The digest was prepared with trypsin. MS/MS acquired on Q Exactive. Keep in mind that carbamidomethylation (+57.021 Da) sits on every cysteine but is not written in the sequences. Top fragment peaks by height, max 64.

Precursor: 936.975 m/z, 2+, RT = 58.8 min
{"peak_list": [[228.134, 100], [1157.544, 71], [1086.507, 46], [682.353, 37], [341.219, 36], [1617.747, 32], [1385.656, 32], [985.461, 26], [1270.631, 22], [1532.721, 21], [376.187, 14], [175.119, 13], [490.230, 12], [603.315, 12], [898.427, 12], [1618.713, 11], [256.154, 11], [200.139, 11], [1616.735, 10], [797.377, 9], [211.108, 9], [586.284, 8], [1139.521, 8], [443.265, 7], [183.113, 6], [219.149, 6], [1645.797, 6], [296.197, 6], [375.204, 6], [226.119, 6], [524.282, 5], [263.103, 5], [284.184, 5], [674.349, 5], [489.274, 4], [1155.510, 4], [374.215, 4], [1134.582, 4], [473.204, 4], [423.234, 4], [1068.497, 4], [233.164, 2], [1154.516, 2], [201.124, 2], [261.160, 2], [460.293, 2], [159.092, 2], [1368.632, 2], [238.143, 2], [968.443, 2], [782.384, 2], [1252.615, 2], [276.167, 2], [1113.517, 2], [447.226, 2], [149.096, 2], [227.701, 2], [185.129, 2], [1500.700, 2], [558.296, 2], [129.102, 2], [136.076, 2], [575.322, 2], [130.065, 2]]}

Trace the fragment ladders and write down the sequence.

Converting the precursor at m/z 936.975 (2+) to neutral mass gives 1871.935 Da.

Reading the y ions from the C-terminus, with water plus a proton (19.018) as the start:
y1 175.119: +156.101 = R
y2 276.167: +101.048 = T
y3 423.234: +147.067 = F
y4 524.282: +101.048 = T
y6 682.353: +158.071 = possibly A + S, or G + T
y7 797.377: +115.024 = D
y8 898.427: +101.050 = T
y9 985.461: +87.034 = S
y10 1086.507: +101.046 = T
y11 1157.544: +71.037 = A
y12 1270.631: +113.087 = L/I
y13 1385.656: +115.025 = D
y14 1532.721: +147.065 = F
y15 1645.797: +113.076 = L/I
Subtracting the last y ion from MH+: 227.15 = possibly A + R, or K + V, or L/I + N, or Q + V

Reading the b ions from the N-terminus, with a proton (1.007) as the start:
b2 228.134: +227.127 = possibly A + R, or L/I + N, or Q + V
b3 341.219: +113.085 = L/I
b5 603.315: +262.096 = possibly D + F, or M + M

Putting the steps together: [227.127]LFDLATSTD[158.071]TFTR. This is not a full sequence. Leu and Ile weigh the same, so both are written L.

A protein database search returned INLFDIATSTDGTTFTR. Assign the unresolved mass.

IN accounts for the 227.127 gap (calc. 227.127).
GT accounts for the 158.071 gap (calc. 158.069).
Its calculated mass is 1871.927 Da, and the precursor gives 1871.935.

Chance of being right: 0.99
Peak annotations: y1 (175.12), int(IA) (185.13), a2 (200.14), b2-NH3 (211.11), b2 (228.13), int(LF-CO) (233.16), int(LF) (261.16), int(FD) (263.10), y2 (276.17), b3 (341.22), int(NLF) (375.20), int(LFD) (376.19), y3 (423.23), int(FDIA) (447.23), int(LFDI) (489.27), int(NLFD) (490.23), y4 (524.28), a5 (575.32), b5-NH3 (586.28), b5 (603.32), y6 (682.35), y7 (797.38), y8 (898.43), y9 (985.46), y10-H2O (1068.50), y10 (1086.51), y11 (1157.54), y12-H2O (1252.62), y12 (1270.63), y13-NH3 (1368.63), y13 (1385.66), y14 (1532.72), y15 (1645.80)